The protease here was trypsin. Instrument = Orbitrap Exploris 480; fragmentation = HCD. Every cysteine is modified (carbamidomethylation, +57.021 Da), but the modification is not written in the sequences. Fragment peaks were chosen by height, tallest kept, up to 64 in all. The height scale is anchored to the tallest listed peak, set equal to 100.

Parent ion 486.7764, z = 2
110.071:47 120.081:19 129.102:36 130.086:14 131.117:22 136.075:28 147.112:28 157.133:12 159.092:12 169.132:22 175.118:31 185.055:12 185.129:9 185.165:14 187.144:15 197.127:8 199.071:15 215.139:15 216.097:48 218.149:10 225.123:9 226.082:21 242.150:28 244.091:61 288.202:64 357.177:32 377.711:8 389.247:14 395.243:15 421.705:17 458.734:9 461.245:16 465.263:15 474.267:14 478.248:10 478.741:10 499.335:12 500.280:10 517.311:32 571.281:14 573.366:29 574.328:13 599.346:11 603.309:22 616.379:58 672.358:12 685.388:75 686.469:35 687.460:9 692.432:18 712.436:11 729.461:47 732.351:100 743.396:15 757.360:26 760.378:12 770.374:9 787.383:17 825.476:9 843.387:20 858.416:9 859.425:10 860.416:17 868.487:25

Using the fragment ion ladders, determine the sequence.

The precursor m/z of 486.7764 at charge 2+ translates to a neutral mass of 971.538 Da.

From a start of water plus a proton (19.018), the y ions read from the C-terminal end:
y1 147.112: +128.094 = K
y2 218.149: +71.037 = A
y3 389.247: +171.098 = K(+43.01)
y4 517.311: +128.064 = Q
y5 616.379: +99.068 = V
y6 729.461: +113.082 = L/I
Gap from the last y ion to MH+: 243.08 = possibly D + Q, or E + N, or G + W

b series, reading in from the N-terminus, initial value a proton (1.007):
b2 244.091: +243.084 = possibly D + Q, or E + N, or G + W
b3 357.177: +113.086 = L/I

These steps get as far as [243.084]LVQK(carb)AK, leaving the gaps open. L stands for leucine or isoleucine, which have the same mass.

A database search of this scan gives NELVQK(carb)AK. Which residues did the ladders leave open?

243.084 Da is NE, whose residues add up to 243.086.
The peptide's calculated mass is 971.540 Da.

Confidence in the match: 90%
Interpreted peaks: 129.10 y1-H2O, 130.09 y1-NH3, 147.11 y1, 216.10 a2, 218.15 y2, 226.08 b2-H2O, 244.09 b2, 357.18 b3, 389.25 y3, 500.28 y4-NH3, 517.31 y4, 599.35 y5-NH3, 616.38 y5, 712.44 y6-NH3, 729.46 y6